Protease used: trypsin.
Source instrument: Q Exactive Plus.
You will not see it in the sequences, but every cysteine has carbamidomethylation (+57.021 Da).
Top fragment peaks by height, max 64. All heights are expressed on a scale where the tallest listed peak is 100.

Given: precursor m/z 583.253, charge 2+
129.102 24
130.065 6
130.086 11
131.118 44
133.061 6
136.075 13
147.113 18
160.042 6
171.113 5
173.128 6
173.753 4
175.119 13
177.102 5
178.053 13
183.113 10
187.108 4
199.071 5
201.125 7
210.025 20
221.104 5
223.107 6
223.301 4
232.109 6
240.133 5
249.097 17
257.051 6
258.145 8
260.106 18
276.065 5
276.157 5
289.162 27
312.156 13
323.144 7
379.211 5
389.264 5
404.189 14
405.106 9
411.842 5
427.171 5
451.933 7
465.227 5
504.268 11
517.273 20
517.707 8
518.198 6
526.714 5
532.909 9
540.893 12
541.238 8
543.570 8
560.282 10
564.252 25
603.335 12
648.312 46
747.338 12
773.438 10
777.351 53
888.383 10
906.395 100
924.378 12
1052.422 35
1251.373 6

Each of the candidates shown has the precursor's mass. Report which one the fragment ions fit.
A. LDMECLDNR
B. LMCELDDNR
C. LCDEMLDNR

C, that is, LCDEMLDNR.

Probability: 99%
Assigned peaks: 175.119 = y1+; 289.162 = y2+; 404.189 = y3+; 405.106 = int CDE; 517.273 = y4+; 517.707 = y8-H2O++; 518.198 = b4+; 526.714 = y8++; 648.312 = y5+; 777.351 = y6+; 1052.422 = y8+